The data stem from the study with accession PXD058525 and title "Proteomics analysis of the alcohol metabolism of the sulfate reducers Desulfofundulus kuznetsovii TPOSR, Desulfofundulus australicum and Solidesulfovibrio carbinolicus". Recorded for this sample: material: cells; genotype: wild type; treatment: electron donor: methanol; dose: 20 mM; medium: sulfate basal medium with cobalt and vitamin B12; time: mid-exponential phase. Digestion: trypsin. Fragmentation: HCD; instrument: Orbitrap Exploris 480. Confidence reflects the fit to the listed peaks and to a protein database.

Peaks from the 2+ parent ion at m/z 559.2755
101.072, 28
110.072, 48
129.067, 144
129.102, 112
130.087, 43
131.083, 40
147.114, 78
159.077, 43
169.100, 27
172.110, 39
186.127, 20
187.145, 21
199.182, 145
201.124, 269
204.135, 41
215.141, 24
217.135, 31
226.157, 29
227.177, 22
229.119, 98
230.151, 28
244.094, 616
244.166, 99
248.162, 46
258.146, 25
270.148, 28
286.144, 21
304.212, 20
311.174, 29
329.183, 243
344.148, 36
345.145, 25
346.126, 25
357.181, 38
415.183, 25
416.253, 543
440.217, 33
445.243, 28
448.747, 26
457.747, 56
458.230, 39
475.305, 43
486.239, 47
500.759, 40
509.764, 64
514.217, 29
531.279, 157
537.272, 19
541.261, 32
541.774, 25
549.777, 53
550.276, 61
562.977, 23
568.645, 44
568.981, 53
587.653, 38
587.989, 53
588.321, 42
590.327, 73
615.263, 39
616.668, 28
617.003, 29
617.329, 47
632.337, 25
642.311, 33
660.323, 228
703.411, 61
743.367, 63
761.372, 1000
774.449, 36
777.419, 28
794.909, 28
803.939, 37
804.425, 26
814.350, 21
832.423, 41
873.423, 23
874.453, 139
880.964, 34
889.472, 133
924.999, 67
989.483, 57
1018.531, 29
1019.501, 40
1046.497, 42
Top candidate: AGDITEDPATK
Conf.: 99%
PTMs: none
Intensity explained: 66%
Backbone bonds with an ion: 9 of 10
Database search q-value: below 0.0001
Observed mass: 1116.536 Da
Peak identities: a2 = 101.072, b2 = 129.067, y1-H2O = 129.102, y1-NH3 = 130.087, y1 = 147.114, int PA = 169.100, int IT-CO = 187.145, int DI-CO = 201.124, int IT = 215.141, int DI = 229.119, y2-H2O = 230.151, b3 = 244.094, y2 = 248.162, int PAT = 270.148, a4 = 329.183, int TED = 346.126, b4 = 357.181, y4 = 416.253, b5-H2O = 440.217, b5 = 458.230, y9-H2O^2 = 486.239, y5 = 531.279, precursor-H2O^2 = 550.276, y6-H2O = 642.311, y6 = 660.323, y7-H2O = 743.367, y7 = 761.372, y8 = 874.453, y9 = 989.483, y10 = 1046.497